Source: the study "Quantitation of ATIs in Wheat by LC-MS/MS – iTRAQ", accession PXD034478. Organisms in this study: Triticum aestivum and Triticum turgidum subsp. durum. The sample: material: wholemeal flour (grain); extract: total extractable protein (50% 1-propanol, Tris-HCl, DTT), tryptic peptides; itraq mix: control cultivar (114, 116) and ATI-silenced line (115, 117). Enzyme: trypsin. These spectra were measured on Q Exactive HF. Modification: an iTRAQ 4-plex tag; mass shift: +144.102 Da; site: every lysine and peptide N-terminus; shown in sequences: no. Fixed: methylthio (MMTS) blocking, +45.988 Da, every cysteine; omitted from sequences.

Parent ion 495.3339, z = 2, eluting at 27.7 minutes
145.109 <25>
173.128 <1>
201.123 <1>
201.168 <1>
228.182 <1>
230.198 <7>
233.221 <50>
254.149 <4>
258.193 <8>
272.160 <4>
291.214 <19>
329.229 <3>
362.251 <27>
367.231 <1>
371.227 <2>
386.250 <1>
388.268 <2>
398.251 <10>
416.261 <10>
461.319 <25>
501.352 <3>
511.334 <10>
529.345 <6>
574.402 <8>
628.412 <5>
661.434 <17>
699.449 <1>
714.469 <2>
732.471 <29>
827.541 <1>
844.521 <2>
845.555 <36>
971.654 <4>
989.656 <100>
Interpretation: LASIVAK
ID confidence: almost certain, 99%
Formula: C40[13C]6H84N10[15N]2O11
Calculated monoisotopic mass: 988.6525 Da
Intensity explained: 77%
Bond coverage: 6 of 6
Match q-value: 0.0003
What each peak is: 989.656: p, 732.471: y6, 362.251: y2, 145.109: cleaved tag, 461.319: y3, 291.214: y1, 661.434: y5, 416.261: b3, 511.334: b4-H2O, 398.251: b3-H2O, 258.193: b1, 574.402: y4, 230.198: a1, 529.345: b4, 628.412: b5, 254.149: int ASI-H2O, 272.160: int ASI, 329.229: b2, 501.352: a4, 388.268: a3, 371.227: int ASIV, 699.449: b6, 201.123: int SI, 173.128: int SI-CO